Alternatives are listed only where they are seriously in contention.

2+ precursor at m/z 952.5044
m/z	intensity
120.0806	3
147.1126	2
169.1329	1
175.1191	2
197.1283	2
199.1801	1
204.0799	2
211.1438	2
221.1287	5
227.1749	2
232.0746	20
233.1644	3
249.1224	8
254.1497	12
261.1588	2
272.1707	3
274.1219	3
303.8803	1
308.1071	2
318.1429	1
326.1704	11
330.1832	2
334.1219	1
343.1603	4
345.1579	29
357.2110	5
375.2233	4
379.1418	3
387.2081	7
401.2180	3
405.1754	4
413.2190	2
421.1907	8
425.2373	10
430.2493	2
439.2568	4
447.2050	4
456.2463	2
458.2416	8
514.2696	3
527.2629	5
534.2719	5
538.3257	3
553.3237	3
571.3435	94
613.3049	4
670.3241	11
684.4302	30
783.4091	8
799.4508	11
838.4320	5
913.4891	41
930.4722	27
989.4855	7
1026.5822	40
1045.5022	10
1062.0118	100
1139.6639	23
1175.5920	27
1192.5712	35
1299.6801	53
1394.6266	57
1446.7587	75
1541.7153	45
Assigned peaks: y1 +K 147.1126 | y3 +EV 375.2233 | y5 +PV 571.3435 | y6 +L 684.4302 | y7 +D 799.4508 | y8 +N 913.4891 | y9 +L 1026.5822 | y10 +L 1139.6639 | y12 +FC[Carbamidomethyl] 1446.7587 | b2 +AC[Carbamidomethyl] 232.0746 | b3 +L 345.1579 | b4 +L 458.2416 | y3-H2O 357.2110 | a2 204.0799 | a4 430.2493 | internal-PV-CO 169.1329 | internal-PV 197.1283 | internal-LL-CO 199.1801 | internal-LP 211.1438 | internal-LL 227.1749 | internal-LF-CO 233.1644 | internal-LF 261.1588 | internal-C[Carbamidomethyl]L 274.1219 | internal-FC[Carbamidomethyl] 308.1071 | internal-DLP 326.1704 | internal-LND 343.1603 | internal-C[Carbamidomethyl]LL 387.2081 | internal-LFC[Carbamidomethyl] 421.1907 | internal-DLPV 425.2373 | internal-LPVE 439.2568 | internal-LLND 456.2463 | internal-C[Carbamidomethyl]LLF 534.2719 | immonium F 120.0806
Putative peptide: AC[Carbamidomethyl]LLFC[Carbamidomethyl]LLNDLPVEVK
Assignment confidence: very strong
Other candidates: none
Elemental formula: C86H142N20O24S2 | Error: -0.3 ppm | Matched intensity: 50% | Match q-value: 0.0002 | Observed mass: 1902.994 Da | Order not fixed by the main ion series: A1-C2, F5-C6, P12-V13, E14-V15

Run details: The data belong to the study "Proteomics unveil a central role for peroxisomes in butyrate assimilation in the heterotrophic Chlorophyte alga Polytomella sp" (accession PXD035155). organism=Polytomella sp. SAG 198.80. Conditions of this sample: strain: SAG 198.80; material: cells; medium: HBP medium with butyrate (1 gC/L); time: exponential growth phase. Protease used: trypsin. Data were collected on Q Exactive HF.